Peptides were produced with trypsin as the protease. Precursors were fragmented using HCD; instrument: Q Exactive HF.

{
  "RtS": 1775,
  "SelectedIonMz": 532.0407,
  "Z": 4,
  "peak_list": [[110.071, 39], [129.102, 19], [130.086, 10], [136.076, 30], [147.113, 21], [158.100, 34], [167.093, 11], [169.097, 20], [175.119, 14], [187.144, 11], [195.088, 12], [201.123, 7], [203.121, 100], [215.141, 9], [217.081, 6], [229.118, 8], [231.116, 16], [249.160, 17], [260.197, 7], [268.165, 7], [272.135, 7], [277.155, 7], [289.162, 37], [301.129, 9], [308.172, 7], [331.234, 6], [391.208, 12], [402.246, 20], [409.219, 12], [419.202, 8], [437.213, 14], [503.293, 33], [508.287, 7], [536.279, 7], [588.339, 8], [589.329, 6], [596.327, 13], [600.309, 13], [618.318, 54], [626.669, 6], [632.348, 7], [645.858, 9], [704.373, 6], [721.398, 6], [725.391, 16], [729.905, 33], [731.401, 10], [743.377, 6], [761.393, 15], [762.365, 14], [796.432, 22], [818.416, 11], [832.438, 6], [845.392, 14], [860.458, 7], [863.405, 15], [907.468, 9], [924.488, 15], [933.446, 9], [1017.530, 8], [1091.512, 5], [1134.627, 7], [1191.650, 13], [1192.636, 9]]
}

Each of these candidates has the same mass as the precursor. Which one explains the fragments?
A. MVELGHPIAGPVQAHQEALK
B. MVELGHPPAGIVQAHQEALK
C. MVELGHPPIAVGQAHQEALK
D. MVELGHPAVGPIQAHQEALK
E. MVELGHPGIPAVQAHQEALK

D fits best.

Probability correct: 0.90
Assigned peaks: {"110.071": "imm(H)", "129.102": "y_1-18", "130.086": "y_1-17", "147.113": "y_1", "203.121": "a_2", "231.116": "b_2", "260.197": "y_2", "268.165": "internal PAV", "308.172": "internal LGH", "331.234": "y_3", "437.213": "internal ELGH", "588.339": "y_5", "589.329": "y_17(3+)", "596.327": "y_11(2+)", "632.348": "y_18(3+)", "645.858": "y_12(2+)", "721.398": "y_14-17(2+)", "725.391": "y_6", "729.905": "y_14(2+)", "796.432": "y_7", "907.468": "y_8-17", "924.488": "y_8", "1134.627": "y_10", "1191.650": "y_11"}